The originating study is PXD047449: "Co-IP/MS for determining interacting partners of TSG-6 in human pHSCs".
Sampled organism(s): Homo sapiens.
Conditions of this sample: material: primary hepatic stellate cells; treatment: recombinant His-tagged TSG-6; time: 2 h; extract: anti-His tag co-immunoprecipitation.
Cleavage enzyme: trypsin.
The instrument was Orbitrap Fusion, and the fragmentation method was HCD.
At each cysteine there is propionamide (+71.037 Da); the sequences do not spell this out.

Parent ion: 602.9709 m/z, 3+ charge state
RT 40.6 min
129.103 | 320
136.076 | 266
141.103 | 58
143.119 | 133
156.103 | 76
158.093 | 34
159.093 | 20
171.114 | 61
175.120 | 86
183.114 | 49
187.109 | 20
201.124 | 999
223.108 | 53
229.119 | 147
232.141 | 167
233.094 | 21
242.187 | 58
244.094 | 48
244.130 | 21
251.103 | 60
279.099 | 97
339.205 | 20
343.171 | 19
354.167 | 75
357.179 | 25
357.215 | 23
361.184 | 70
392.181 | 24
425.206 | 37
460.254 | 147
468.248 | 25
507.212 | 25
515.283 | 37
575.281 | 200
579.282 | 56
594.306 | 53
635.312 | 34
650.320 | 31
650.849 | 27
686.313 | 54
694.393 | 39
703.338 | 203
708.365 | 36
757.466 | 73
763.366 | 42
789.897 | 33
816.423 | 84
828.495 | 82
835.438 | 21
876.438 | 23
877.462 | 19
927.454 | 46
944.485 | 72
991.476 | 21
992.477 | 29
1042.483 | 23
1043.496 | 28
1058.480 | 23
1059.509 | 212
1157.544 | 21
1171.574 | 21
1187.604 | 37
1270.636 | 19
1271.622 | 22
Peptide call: DIYDLKDQIQDVEGR
How sure: almost certain, 99%
Not ruled out: -
Precursor mass error: +6.3 ppm; Explained intensity: 68%; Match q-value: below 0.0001; Protein match: Leucine-rich repeat flightless-interacting protein 2 (LRRFIP2, Q9Y608); Neutral mass: 1805.891 Da
Peak labels: 201.124 = a2 | 136.076 = immonium Y | 1059.509 = y9 | 703.338 = y6 | 575.281 = y5 | 232.141 = y2 | 460.254 = y4 | 229.119 = b2 | 279.099 = int YD | 175.120 = y1 | 816.423 = y7 | 944.485 = y8 | 361.184 = y3 | 251.103 = int YD-CO | 242.187 = int LK | 686.313 = y6-NH3 | 594.306 = y10²⁺ | 244.094 = int DQ | 927.454 = y8-NH3 | 1187.604 = y10 | 708.365 = y12²⁺ | 158.093 = y1-NH3 | 789.897 = y13²⁺ | 650.849 = y11²⁺ | 357.179 = int DQI | 507.212 = b4 | 392.181 = b3 | 357.215 = int DLK | 1042.483 = y9-NH3 | 244.130 = int KD | 991.476 = b8 | 343.171 = y3-H2O